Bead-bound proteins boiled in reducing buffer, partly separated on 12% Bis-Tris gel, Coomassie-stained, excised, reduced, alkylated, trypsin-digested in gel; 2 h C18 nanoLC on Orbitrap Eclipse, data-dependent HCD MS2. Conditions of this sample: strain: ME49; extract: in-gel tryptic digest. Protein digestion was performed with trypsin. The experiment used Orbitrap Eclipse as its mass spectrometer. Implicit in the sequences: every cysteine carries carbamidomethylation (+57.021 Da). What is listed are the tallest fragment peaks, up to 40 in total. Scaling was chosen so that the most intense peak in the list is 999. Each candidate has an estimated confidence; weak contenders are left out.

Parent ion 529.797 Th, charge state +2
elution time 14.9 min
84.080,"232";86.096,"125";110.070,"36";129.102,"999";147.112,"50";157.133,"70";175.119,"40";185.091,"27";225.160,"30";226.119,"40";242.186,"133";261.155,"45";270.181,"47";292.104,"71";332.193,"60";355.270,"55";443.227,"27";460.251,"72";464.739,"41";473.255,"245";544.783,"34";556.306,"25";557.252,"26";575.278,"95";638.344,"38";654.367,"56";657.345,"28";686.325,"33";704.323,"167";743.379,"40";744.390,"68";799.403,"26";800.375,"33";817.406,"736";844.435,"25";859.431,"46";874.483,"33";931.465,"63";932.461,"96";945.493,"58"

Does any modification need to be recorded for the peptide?
No modification to report.

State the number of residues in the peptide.
9 residues.

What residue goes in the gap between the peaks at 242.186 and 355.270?
A residue mass of 113.084, that of leucine or isoleucine (L/I), matches the observed gap of 113.084.

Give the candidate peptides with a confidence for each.
1) LKLEDQANK (confidence 99%)

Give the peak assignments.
[(147.112, "y1 +K"), (261.155, "y2 +N"), (332.193, "y3 +A"), (460.251, "y4 +Q"), (575.278, "y5 +D"), (704.323, "y6 +E"), (817.406, "y7 +L"), (945.493, "y8 +K"), (473.255, "y8^2"), (242.186, "b2 +LK"), (355.270, "b3 +L"), (129.102, "y1-H2O"), (443.227, "y4-NH3"), (800.375, "y7-NH3"), (464.739, "y8-NH3^2"), (225.160, "b2-NH3"), (84.080, "immonium K-NH3"), (86.096, "immonium L/I")]

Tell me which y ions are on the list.
y1, y2, y3, y4, y5, y6, y7 and y8.

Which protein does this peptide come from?
DnaK family protein (TGME49_219310, A0A125YW69), residues 266 to 274.